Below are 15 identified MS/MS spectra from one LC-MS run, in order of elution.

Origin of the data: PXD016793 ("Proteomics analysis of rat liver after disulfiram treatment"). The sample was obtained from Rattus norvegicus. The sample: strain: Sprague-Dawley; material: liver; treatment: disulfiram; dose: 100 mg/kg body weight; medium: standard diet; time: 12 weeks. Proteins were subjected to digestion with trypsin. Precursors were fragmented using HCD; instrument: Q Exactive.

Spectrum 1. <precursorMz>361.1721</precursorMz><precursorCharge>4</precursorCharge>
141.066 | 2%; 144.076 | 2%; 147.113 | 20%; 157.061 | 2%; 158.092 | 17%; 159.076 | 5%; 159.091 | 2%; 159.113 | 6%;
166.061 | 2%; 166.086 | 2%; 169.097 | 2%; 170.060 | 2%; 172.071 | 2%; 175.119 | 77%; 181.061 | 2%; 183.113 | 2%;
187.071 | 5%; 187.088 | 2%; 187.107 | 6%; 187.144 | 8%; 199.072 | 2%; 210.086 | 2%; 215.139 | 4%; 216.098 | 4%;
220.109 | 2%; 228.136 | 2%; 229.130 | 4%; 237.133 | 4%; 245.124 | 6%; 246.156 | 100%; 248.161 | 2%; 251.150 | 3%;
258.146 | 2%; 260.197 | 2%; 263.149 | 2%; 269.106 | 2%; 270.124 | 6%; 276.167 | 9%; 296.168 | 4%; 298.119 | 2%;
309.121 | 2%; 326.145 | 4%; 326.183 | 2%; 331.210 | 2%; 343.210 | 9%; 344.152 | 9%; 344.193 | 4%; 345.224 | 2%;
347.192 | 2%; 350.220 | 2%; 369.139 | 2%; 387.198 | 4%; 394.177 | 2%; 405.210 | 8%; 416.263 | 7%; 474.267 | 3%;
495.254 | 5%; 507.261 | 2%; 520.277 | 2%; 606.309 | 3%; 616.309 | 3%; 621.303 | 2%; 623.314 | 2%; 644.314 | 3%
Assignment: SQSQVMHHIC[Carbamidomethyl]SK [highly likely, 90%]
Explained peaks:
y1 147.113
b2-NH3 199.072
b2 216.098
y3 394.177
y4 507.261
y5 644.314

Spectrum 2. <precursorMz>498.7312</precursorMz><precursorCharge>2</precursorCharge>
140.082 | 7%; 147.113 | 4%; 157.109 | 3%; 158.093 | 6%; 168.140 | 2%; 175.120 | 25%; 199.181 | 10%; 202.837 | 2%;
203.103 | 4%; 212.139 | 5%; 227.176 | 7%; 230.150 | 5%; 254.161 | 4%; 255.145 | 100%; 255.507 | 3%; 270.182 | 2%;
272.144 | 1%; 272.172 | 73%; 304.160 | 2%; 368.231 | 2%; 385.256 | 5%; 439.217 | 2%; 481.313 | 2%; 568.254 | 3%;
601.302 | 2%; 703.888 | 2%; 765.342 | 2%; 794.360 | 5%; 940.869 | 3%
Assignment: TTPEEYEK [highly likely, 90%]
Explained peaks:
y1 147.113
b2 203.103
y3 439.217
y4 568.254
y6 794.360

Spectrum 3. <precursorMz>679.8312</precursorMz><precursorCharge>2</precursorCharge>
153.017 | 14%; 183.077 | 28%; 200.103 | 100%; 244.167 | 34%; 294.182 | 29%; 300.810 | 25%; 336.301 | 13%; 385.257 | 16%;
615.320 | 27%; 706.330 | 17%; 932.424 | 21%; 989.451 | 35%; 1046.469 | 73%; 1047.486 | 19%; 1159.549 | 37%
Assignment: AQIGGPESEQSGAK [highly likely, 90%]
Explained peaks:
b2-NH3 183.077
b2 200.103
y7 706.330
y9 932.424
y10 989.451
y11 1046.469
y12 1159.549

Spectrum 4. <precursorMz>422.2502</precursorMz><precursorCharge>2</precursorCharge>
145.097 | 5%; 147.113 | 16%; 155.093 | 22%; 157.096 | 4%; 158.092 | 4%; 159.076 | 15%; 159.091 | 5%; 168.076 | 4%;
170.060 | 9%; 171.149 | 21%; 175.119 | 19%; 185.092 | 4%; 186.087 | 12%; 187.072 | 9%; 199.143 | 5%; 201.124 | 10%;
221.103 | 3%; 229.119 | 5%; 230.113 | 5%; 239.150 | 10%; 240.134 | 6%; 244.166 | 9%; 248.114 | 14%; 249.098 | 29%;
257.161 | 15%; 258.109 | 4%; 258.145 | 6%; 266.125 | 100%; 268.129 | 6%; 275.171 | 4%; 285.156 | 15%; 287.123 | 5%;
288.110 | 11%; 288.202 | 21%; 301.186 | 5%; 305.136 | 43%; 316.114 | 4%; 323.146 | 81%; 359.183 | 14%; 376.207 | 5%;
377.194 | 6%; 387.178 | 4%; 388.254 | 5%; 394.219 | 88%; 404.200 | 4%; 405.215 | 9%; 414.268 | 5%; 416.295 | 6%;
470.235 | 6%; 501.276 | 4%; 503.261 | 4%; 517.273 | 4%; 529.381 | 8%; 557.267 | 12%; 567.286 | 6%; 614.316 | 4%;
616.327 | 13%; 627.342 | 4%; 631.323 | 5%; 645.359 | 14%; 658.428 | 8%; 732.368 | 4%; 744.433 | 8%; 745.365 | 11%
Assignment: VVEQLQK [highly likely, 90%]
Explained peaks:
y1 147.113
a2 171.149
b2 199.143
y2-H2O 257.161
y2-NH3 258.145
y2 275.171
y3 388.254
y5-H2O 627.342
y5 645.359
y6 744.433

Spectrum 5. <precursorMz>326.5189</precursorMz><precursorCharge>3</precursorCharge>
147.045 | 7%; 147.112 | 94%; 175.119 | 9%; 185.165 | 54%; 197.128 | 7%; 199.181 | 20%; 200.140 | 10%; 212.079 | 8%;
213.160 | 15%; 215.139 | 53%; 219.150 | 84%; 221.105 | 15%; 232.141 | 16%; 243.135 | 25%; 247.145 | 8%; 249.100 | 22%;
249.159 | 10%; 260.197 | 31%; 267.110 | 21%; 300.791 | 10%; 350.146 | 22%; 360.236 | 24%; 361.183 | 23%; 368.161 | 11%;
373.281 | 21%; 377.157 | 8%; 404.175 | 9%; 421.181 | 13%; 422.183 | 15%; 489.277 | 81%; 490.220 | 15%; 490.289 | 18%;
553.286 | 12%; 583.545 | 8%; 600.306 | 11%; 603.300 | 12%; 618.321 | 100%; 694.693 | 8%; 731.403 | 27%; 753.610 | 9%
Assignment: FVLEEGRK [highly likely, 95%]
Explained peaks:
y1 147.112
int(VL-CO) 185.165
int(VL) 213.160
int(LE-CO) 215.139
a2 219.150
int(LE) 243.135
b2 247.145
y3 360.236
b4 489.277
b5-H2O 600.306
b5 618.321
y6 731.403

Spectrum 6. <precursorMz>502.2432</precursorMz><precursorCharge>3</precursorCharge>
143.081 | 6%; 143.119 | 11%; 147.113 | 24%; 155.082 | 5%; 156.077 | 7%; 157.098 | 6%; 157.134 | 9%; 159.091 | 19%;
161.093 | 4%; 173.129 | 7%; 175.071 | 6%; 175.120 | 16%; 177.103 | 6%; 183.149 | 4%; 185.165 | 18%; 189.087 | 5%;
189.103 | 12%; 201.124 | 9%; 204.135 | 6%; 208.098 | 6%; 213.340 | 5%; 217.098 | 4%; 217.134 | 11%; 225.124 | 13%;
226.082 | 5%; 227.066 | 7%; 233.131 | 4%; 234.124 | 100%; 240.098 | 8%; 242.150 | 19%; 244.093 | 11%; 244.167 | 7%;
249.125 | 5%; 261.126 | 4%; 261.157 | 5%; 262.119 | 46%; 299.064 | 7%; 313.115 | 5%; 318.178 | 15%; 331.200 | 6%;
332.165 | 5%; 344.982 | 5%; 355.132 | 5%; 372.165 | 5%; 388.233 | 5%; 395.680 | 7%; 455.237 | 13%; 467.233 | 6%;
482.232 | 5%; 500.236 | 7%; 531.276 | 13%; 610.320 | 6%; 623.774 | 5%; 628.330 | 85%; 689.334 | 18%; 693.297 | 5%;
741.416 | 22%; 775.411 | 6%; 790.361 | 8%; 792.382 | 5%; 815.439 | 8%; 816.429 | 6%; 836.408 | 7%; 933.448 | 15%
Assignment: LQQDSPFSFHGNK [almost certain, 99%]
Explained peaks:
y1 147.113
b2-NH3 225.124
b2 242.150
y2 261.157
y3 318.178
y4 455.237
y8²⁺ 467.233
y11-NH3²⁺ 623.774
y6 689.334
y7 836.408

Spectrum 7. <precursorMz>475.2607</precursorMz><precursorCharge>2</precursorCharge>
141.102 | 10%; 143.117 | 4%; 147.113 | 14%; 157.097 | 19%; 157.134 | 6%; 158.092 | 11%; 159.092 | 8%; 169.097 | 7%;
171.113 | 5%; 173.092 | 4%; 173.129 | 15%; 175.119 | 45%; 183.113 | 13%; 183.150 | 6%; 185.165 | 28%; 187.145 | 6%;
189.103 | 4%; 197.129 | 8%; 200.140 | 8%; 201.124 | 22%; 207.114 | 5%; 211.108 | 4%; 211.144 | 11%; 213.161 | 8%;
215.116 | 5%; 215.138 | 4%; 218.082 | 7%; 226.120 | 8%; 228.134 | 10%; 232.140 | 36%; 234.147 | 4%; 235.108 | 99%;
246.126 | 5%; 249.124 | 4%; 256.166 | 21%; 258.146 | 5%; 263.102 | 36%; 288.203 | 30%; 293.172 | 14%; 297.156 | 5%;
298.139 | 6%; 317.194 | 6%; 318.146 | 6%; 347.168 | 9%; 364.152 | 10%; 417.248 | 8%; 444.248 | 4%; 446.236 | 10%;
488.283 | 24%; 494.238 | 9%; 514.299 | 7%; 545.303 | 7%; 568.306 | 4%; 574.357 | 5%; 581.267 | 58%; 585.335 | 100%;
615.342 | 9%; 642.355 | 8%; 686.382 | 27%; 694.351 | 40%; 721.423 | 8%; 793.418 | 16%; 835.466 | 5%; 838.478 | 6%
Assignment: GVVISFDGR [almost certain, 99%]
Explained peaks:
b2 157.097
y1-NH3 158.092
y1 175.119
y2-NH3 215.116
y2 232.140
b3 256.166
y3 347.168
y4 494.238
y5 581.267
b6-H2O 585.335
y6 694.351
y7 793.418
Further peaks fit a co-eluting peptide: DFTPAELR (2+, m/z 474.74): b2 263.102, y2 288.203, b3 364.152, y3 417.248, y4 488.283, y6 686.382

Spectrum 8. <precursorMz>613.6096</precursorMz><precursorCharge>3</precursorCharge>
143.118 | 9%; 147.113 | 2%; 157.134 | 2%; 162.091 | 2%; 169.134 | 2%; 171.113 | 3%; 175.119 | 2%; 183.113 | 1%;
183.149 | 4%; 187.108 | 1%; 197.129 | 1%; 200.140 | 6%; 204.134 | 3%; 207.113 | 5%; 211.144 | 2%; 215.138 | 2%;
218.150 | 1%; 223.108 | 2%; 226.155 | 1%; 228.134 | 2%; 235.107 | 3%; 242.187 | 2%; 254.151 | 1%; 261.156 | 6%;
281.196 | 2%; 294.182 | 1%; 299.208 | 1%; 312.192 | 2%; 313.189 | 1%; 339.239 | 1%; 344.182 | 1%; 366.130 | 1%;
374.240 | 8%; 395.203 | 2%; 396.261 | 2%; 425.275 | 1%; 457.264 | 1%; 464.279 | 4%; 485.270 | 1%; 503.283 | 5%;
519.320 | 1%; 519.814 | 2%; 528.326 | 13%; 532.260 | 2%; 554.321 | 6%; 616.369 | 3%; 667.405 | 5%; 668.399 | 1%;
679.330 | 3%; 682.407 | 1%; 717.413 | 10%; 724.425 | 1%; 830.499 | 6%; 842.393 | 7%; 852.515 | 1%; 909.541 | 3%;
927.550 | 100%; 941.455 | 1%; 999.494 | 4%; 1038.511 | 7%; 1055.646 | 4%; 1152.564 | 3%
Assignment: FSYDSSNPVYFHGYR [highly likely, 90%]
Explained peaks:
y1 175.119
a2 207.113
b2 235.107
y3 395.203
y4 532.260
y5 679.330
y6 842.393
y7 941.455
y8 1038.511
y9 1152.564
Further peaks fit a co-eluting peptide: GIKPITLELGGK (2+, m/z 613.38): y1 147.113, b2 171.113, y2 204.134, y3 261.156, b3 299.208, y4 374.240, b4 396.261, y5 503.283, y6 616.369, y7 717.413, y8 830.499, b8 852.515, y9 927.550, y10 1055.646

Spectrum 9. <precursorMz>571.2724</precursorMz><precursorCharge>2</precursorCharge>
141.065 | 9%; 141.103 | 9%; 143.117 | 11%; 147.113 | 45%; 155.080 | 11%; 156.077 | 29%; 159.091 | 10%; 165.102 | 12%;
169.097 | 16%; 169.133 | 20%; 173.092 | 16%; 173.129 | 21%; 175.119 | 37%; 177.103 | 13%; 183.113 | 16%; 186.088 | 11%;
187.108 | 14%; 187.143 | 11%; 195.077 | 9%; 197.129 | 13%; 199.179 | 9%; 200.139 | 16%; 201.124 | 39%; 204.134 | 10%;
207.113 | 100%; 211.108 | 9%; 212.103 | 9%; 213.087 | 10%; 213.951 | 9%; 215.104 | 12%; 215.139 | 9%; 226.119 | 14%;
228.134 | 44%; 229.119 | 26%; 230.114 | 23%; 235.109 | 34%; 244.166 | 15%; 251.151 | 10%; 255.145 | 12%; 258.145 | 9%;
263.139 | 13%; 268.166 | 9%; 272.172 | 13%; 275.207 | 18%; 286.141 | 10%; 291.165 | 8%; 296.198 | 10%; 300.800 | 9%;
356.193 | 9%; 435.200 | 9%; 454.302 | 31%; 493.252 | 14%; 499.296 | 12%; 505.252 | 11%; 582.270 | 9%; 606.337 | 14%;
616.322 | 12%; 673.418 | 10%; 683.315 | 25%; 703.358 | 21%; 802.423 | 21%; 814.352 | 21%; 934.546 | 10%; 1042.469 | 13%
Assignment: VDIMTFC[Carbamidomethyl]QK [highly likely, 90%]
Explained peaks:
y1 147.113
a2 187.108
b2 215.104
y2-NH3 258.145
y3 435.200
y4 582.270
y5 683.315
y6 814.352
y8 1042.469

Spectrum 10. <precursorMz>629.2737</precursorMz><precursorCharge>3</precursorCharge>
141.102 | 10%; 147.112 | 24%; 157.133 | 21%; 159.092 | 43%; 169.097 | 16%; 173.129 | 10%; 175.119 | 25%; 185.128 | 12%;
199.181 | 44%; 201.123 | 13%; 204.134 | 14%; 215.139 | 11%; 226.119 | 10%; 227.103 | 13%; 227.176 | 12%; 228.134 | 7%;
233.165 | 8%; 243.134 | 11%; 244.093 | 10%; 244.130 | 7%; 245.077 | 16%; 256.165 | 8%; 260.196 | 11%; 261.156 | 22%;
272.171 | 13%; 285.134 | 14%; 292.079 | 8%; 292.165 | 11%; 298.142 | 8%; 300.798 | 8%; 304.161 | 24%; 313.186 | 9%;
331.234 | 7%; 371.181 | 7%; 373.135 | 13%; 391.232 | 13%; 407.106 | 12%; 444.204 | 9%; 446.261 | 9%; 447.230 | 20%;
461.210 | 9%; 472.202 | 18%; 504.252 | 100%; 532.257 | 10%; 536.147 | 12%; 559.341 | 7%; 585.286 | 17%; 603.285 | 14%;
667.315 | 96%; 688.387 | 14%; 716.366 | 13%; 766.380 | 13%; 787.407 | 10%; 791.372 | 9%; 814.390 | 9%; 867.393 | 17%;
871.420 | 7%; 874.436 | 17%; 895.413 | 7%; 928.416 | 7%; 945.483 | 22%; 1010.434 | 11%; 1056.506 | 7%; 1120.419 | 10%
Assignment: AGDEVIC[Carbamidomethyl]MDEVYGGTNR [almost certain, 99%]
Explained peaks:
y1 175.119
b3 244.093
b4 373.135
int(C[Carbamidomethyl]MD) 407.106
a5 444.204
y4 447.230
b5 472.202
y5 504.252
int(C[Carbamidomethyl]MDE) 536.147
b6 585.286
y6 667.315
y7 766.380
y8 895.413
b10 1120.419

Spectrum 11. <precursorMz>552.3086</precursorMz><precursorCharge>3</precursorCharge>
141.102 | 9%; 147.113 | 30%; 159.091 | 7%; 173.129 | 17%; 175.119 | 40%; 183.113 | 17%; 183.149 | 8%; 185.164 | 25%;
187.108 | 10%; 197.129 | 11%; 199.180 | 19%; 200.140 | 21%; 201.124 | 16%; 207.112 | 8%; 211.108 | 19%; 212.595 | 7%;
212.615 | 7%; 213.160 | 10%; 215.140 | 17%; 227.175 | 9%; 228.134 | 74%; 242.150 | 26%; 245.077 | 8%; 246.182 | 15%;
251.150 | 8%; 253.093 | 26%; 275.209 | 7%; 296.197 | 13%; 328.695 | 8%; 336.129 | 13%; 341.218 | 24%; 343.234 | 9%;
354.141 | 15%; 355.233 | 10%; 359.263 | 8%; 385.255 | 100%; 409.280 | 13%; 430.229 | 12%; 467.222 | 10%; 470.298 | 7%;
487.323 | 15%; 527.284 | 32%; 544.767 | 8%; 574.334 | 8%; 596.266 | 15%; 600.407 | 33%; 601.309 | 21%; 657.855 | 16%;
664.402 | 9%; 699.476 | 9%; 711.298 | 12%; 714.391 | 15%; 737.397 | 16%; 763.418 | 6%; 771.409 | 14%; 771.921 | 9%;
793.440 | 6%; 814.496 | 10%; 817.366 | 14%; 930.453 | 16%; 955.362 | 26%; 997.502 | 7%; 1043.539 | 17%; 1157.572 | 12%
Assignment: INIILSETDRDPLR [almost certain, 99%]
Explained peaks:
y1 175.119
a2 200.140
b2-NH3 211.108
b2 228.134
y5²⁺ 328.695
b3 341.218
y3 385.255
y9²⁺ 544.767
y10²⁺ 601.309
y11²⁺ 657.855
y12²⁺ 714.391
y6 771.409

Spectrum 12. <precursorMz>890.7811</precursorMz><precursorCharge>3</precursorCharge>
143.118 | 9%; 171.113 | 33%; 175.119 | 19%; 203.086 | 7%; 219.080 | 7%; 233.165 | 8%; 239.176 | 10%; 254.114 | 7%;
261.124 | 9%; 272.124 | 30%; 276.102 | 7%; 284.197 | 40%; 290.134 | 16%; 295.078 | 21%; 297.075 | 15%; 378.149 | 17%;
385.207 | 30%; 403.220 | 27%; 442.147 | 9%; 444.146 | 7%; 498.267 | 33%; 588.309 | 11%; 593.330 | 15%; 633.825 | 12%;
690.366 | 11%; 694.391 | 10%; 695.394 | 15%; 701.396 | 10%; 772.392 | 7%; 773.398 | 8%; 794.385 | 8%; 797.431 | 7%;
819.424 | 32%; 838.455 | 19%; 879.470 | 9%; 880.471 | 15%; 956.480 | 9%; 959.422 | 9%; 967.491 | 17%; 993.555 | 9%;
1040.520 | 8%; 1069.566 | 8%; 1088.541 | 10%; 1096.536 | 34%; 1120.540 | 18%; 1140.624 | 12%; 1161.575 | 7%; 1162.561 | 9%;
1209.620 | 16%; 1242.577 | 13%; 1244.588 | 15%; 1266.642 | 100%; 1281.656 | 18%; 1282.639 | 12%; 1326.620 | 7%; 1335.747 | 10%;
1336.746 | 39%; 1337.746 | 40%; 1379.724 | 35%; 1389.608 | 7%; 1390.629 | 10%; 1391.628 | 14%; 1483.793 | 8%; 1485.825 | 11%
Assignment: VALFPYLSVHM[Oxidation]DPDIHPEPTTFK [highly likely, 90%]
Explained peaks:
a2 143.118
b2 171.113
b3 284.197
y5 593.330
y7 819.424
y8 956.480
y9 1069.566
y19-CH4SO²⁺ 1088.541
y19²⁺ 1120.540
y11 1281.656

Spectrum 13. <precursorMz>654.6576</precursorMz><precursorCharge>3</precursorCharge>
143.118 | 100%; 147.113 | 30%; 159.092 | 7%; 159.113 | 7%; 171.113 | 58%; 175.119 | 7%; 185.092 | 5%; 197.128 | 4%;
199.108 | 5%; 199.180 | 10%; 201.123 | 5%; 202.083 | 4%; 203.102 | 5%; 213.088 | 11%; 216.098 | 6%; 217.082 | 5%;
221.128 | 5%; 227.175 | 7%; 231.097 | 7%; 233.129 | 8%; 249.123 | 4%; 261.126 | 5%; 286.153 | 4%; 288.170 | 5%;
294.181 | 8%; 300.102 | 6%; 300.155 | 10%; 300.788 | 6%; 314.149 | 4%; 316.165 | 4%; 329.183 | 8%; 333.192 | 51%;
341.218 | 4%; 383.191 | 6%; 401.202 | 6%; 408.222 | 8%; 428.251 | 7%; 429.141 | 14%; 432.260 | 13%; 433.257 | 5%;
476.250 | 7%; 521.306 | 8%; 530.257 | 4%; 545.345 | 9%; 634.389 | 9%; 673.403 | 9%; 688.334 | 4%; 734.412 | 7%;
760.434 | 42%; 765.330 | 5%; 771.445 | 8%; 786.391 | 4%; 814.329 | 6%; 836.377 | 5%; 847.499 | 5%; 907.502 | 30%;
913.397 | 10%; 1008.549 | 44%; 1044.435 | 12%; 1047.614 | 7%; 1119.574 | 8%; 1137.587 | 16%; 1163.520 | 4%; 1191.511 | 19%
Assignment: TDYDRYVMFHLINFK [almost certain, 99%]
Explained peaks:
y1 147.113
b2 217.082
y2 294.181
y3 408.222
y4 521.306
y5 634.389
y11²⁺ 734.412
y6 771.445
b6 814.329
b7 913.397
b8 1044.435
a9 1163.520
b9 1191.511

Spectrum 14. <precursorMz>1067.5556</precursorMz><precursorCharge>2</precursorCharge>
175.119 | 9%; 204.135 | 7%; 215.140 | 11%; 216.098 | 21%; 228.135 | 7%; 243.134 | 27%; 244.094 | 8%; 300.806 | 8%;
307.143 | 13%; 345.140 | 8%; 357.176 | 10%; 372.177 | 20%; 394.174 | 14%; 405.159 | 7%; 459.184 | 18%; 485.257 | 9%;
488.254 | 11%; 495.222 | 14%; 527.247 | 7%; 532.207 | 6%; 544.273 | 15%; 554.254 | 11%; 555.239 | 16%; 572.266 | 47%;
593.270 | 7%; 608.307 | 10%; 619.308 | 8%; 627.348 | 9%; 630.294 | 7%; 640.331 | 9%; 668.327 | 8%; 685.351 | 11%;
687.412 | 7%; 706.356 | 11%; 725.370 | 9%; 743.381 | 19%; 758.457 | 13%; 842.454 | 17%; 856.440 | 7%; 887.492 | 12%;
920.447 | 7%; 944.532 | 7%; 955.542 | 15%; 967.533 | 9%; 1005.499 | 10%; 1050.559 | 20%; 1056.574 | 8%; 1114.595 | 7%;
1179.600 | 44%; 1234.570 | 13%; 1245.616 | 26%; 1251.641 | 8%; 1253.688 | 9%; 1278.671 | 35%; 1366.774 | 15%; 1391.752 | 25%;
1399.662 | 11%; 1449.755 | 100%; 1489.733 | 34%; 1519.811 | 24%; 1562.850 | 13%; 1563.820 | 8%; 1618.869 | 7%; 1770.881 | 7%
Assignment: SQENLIPTHFFIVLTSC[Carbamidomethyl]K [almost certain, 99%]
Explained peaks:
b2 216.098
y2 307.143
b3 345.140
int(ENL) 357.176
y3 394.174
b4 459.184
y4 495.222
a5 544.273
b5-H2O 554.254
b5-NH3 555.239
b5 572.266
y5 608.307
b6-NH3 668.327
b6 685.351
y8 967.533
y9 1114.595
y10 1251.641
y12 1449.755
y13 1562.850

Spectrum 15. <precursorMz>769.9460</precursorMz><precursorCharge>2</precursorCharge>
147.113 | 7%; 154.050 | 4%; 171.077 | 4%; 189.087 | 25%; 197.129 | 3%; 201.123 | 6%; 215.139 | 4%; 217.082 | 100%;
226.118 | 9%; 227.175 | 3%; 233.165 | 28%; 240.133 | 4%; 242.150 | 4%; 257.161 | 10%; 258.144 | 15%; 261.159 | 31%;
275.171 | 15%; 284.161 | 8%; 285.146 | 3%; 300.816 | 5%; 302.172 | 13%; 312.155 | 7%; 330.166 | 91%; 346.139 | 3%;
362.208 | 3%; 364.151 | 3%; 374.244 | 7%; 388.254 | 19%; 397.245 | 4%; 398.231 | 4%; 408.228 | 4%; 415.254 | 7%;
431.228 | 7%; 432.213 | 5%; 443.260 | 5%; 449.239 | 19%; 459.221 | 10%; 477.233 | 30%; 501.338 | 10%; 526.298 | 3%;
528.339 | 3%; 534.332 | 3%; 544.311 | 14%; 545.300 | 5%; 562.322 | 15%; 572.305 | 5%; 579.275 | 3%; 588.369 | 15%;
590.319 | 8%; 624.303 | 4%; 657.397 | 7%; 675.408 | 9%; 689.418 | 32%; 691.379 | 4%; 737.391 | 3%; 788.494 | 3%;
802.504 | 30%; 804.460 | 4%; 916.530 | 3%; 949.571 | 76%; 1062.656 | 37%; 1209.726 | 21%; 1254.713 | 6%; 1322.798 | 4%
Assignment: SELFIFITSLIQK [almost certain, 99%]
Explained peaks:
y1 147.113
a2 189.087
int(IT-H2O) 197.129
int(SL) 201.123
int(IT) 215.139
b2 217.082
int(LI) 227.175
int(LF-CO) 233.165
int(IQ) 242.150
y2-H2O 257.161
y2-NH3 258.144
int(LF) 261.159
y2 275.171
a3 302.172
b3-H2O 312.155
b3 330.166
int(FIT) 362.208
int(LFI) 374.244
y3 388.254
int(FIF) 408.228
int(ITSL) 415.254
a4 449.239
b4-H2O 459.221
b4 477.233
y4 501.338
a5 562.322
b5-H2O 572.305
y5 588.369
b5 590.319
y6 689.418
b6 737.391
y7 802.504
y8 949.571
y9 1062.656
y10 1209.726
y11 1322.798